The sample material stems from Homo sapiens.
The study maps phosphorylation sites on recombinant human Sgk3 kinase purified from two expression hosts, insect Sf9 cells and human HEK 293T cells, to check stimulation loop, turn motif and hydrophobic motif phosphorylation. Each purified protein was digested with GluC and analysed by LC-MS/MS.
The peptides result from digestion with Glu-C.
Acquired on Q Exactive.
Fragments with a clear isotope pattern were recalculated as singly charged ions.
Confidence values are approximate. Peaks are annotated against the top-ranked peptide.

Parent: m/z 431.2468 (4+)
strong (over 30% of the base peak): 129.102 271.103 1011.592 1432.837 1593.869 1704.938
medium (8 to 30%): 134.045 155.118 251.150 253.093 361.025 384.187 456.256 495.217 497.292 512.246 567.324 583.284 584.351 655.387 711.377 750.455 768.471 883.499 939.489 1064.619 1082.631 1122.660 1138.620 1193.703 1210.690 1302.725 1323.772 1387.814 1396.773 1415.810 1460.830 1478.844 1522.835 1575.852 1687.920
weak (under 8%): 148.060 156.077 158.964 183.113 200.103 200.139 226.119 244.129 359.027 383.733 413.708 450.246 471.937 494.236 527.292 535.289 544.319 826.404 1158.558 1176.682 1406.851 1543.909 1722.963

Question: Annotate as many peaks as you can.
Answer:
  134.045 y1
  271.103 y2
  384.187 y3
  512.246 y4
  583.284 y5
  711.377 y6
  826.404 y7
  413.708 y7++
  939.489 y8
  1138.620 y10
  1522.835 y13
  1593.869 y14
  200.139 b2
  584.351 b5
  655.387 b6
  1011.592 b9
  253.093 y2-H2O
  494.236 y4-H2O
  495.217 y4-NH3
  1575.852 y14-H2O
  183.113 b2-NH3
  567.324 b5-NH3
  383.733 b7-NH3++
  497.292 b9-H2O++
  1122.660 b10-NH3
  1193.703 b11-NH3
  200.103 internal AQ
  244.129 internal DK
  251.150 internal IH
  450.246 internal AQIH
  456.256 internal ALRD

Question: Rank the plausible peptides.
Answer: KALRDAKLDKAQIHD, probability 0.99